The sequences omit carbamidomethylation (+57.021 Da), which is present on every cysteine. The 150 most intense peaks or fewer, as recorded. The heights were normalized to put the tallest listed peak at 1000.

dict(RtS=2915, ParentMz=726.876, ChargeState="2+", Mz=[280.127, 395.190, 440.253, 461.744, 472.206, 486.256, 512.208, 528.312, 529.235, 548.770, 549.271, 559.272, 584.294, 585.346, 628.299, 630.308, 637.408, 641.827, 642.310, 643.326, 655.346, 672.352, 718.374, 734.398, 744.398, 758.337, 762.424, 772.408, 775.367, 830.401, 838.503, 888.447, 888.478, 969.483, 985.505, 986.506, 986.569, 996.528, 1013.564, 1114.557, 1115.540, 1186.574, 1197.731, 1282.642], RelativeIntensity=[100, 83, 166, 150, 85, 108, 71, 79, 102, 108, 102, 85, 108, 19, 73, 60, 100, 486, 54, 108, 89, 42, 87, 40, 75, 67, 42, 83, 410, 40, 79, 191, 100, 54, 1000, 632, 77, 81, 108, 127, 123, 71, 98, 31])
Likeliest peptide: GIPAEPLFVGHCR (0.99)
Theoretical neutral mass: 1451.7344 Da
Observed mass: 1451.737 Da
Order taken from the database: G1-I2, P3-A4, H11-R13
Peak labels:
985.505 y8
986.506 y8 13C
641.827 y11^2+
775.367 y6
888.447 y7
1114.557 y9
548.770 y9-H2O^2+
584.294 y10-H2O^2+
529.235 y4
549.271 y9-H2O^2+ 13C
655.346 internal-PAEPLF
718.374 parent-NH3^2+
472.206 y3
395.190 internal-PAEP
628.299 y5
512.208 y4-NH3
758.337 y6-NH3
1282.642 y11

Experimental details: Digestion of the proteins employed trypsin. Analysis was carried out on timsTOF Pro.